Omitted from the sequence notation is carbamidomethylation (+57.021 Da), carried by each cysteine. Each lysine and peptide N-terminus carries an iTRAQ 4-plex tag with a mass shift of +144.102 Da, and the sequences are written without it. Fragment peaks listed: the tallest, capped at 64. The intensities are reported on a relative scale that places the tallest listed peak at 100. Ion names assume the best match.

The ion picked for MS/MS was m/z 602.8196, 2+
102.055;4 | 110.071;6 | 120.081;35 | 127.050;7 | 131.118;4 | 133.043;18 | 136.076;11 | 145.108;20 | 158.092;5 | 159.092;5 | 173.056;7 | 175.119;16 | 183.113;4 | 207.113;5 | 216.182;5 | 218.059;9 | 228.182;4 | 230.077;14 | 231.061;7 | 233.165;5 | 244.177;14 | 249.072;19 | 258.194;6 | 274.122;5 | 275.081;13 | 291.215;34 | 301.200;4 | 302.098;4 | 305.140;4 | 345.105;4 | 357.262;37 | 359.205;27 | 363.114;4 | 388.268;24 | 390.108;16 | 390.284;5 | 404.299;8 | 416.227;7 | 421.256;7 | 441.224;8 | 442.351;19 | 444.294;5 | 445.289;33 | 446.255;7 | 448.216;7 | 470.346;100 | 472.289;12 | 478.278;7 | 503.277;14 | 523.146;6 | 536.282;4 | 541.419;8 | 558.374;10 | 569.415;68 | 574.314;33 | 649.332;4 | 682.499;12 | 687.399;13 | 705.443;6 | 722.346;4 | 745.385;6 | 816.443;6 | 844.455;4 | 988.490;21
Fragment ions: 133.043 immonium C(cam), 145.108 tag ion, 216.182 a(1), 230.077 internal GGD, 231.061 y(2)-H2O, 244.177 b(1), 249.072 y(2), 275.081 internal CGG, 345.105 y(4)-H2O, 357.262 b(2), 363.114 y(4), 390.108 internal CGGD, 442.351 a(3), 470.346 b(3), 523.146 y(5), 541.419 a(4), 569.415 b(4), 682.499 b(5)
Interpretation: VLLVLCGGDD (almost certain, 99%)
Monoisotopic mass: 1203.6291 Da
Precursor error: -3.7 ppm
Explained intensity: 45%
Species: Mus musculus
Residues whose order the peaks leave open: none

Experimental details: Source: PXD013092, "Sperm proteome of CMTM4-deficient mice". Species: Mus musculus. Conditions of this sample: material: sperm; itraq mix: Cmtm4 knockout and wild type. The sample was digested using trypsin. Acquisition instrument: Q Exactive.